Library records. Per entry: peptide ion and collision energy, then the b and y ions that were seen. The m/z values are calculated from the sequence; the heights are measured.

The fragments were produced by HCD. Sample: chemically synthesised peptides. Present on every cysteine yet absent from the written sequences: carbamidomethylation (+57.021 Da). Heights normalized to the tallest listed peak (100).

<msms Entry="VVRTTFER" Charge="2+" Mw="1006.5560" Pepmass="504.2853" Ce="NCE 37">
<mass_to_charge>175.119 199.144 304.162 355.245 405.217 451.230 454.751 552.278 557.341 653.325 704.409 833.452</mass_to_charge>
<intensity>100 13 5 13 12 7 10 14 14 49 21 31</intensity>
<label>"y1" "b2" "y2" "b3" "y6++" "y3" "y7++" "y4" "b5" "y5" "b6" "b7"</label>
</msms>

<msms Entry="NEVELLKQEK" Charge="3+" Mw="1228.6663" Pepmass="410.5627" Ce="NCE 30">
<mass_to_charge>147.113 244.093 266.658 276.155 323.200 379.742 404.214 444.263 493.798 532.309 558.319 645.393 758.477 887.520</mass_to_charge>
<intensity>42 12 17 6 42 56 31 100 71 52 12 56 35 17</intensity>
<label>"y1" "b2" "y4++" "y2" "y5++" "y6++" "y3" "y7++" "y8++" "y4" "y9++" "y5" "y6" "y7"</label>
</msms>

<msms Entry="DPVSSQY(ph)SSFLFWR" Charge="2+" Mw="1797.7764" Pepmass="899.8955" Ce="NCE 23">
<mass_to_charge>175.119 213.087 312.155 361.198 399.187 508.267 621.351 744.321 793.856 842.382 857.308 942.483 1185.513 1291.524 1313.571 1400.604 1487.635</mass_to_charge>
<intensity>15 16 47 33 34 48 30 14 15 16 14 31 45 27 13 49 100</intensity>
<label>"y1" "b2" "b3" "y2" "b4" "y3" "y4" "y11++" "y12++" "y13++" "b7" "y7" "y8" "b11" "y9" "y10" "y11"</label>
</msms>

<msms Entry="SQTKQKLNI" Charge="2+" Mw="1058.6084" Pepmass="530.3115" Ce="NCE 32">
<mass_to_charge>132.102 216.098 246.145 317.146 351.201 359.229 372.242 407.743 422.766 445.241 464.764 486.795 487.324 573.299 615.382 701.394 743.477 814.478 844.525 928.521</mass_to_charge>
<intensity>12 100 50 17 2 5 2 13 17 4 37 4 22 17 21 12 24 23 51 5</intensity>
<label>"y1" "b2" "y2" "b3" "b6++" "y3" "y6++" "b7++" "y7++" "b4" "b8++" "y8++" "y4" "b5" "y5" "b6" "y6" "b7" "y7" "b8"</label>
</msms>

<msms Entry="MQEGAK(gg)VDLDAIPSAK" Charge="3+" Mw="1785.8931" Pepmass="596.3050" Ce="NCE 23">
<mass_to_charge>147.113 218.150 260.106 305.182 380.176 389.149 402.235 407.737 429.711 446.170 465.251 487.224 514.785 515.319 517.208 543.766 586.356 601.280 635.854 636.798 671.372 693.340 699.883 701.383 759.345 764.404 814.467 820.901 828.434 858.414 929.494 973.441 1028.562 1272.589</mass_to_charge>
<intensity>4 1 64 2 5 17 75 8 7 2 3 25 4 18 17 15 34 18 14 15 8 6 34 65 10 100 27 3 23 10 45 10 14 3</intensity>
<label>"y1" "y2" "b2" "y3" "b6++" "b3" "y4" "y8++" "b7++" "b4" "y9++" "b8++" "y10++" "y5" "b5" "b9++" "y6" "b10++" "y11++" "b11++" "y12++" "b12++" "y13++" "y7" "b6" "y14++" "y8" "b15++" "y15++" "b7" "y9" "b8" "y10" "b11"</label>
</msms>

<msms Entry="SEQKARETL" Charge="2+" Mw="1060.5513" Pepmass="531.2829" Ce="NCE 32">
<mass_to_charge>132.102 217.082 233.150 345.140 350.690 359.216 423.246 465.736 487.767 518.293 544.273 589.330 717.425 845.484 930.464 974.527</mass_to_charge>
<intensity>11 49 10 12 5 6 25 20 14 22 5 100 95 79 3 2</intensity>
<label>"y1" "b2" "y2" "b3" "b6++" "y6++" "y7++" "b8++" "y8++" "y4" "b5" "y5" "y6" "y7" "b8" "y8"</label>
</msms>